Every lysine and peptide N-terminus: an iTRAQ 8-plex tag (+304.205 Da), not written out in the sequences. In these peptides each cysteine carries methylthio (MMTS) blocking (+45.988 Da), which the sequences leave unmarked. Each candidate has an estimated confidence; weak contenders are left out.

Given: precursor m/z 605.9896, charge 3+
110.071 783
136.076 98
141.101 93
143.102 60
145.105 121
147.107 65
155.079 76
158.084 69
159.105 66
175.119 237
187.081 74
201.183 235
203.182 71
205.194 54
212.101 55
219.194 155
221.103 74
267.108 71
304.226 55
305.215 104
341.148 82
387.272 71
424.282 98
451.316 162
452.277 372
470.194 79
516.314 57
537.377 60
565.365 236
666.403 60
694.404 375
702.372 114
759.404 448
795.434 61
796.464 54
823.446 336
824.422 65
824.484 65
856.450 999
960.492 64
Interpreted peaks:
mz,ion
175.119,y1
387.272,y3
516.314,y4
702.372,y6
759.404,y7
856.450,y8
452.277,b1
565.365,b2
694.404,b3
823.446,b4
960.492,b5
424.282,a1
537.377,a2
666.403,a3
155.079,internal PG
212.101,internal PGG
267.108,internal EH
110.071,immonium H
305.215,tag ion
Proposed peptides:
  FLEEHPGGEEVLR	99%
Modified residues: only the fixed ones
Molecular formula: C74[13C]7H126N21[15N]O25
Calculated mass: 1814.9470 Da
Share of listed intensity explained: 71%
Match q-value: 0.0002
Species: Homo sapiens
Measured neutral mass: 1814.947 Da

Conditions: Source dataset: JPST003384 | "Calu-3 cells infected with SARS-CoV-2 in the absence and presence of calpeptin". The sample was taken from Homo sapiens. Cell lysate proteins digested and fractionated (apparently cation exchange, CEX fractions); 85 min LC gradient on a TripleTOF 5600. Sample details: strain: Calu-3; material: cells. The proteins underwent trypsin digestion. MS used: TripleTOF 5600.